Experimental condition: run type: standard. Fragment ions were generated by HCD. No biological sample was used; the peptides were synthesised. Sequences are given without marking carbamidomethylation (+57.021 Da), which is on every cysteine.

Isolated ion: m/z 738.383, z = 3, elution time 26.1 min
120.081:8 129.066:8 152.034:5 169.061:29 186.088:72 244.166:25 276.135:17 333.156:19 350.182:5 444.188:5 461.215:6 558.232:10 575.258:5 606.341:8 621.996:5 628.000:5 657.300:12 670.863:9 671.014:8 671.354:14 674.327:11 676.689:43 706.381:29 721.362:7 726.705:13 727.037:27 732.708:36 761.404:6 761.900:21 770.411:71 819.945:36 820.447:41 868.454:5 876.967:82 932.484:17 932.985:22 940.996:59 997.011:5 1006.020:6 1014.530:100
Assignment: GQFQNVQAEGQQAQVEKVPK (90%)
Mods: none
Chemical formula: C95H153N29O32
Matched intensity: 89%
Backbone bonds with an ion: 9 of 19
Observed mass: 2212.127 Da
Assignments: 244.166 y2, 606.341 y11++, 670.863 y12++, 706.381 y13++, 770.411 y14++, 819.945 y15++, 876.967 y16++, 940.996 y17++, 1014.530 y18++, 676.689 y18+++, 186.088 b2, 333.156 b3, 461.215 b4, 575.258 b5, 674.327 b6, 761.404 y14-H2O++, 761.900 y14-NH3++, 868.454 y16-NH3++, 932.484 y17-NH3++, 1006.020 y18-NH3++, 169.061 b2-NH3, 444.188 b4-NH3, 558.232 b5-NH3, 657.300 b6-NH3, 732.708 prec-NH3+++, 276.135 int(QF), 120.081 immonium F, 820.447 y15++ 13C, 932.985 y17-NH3++ 13C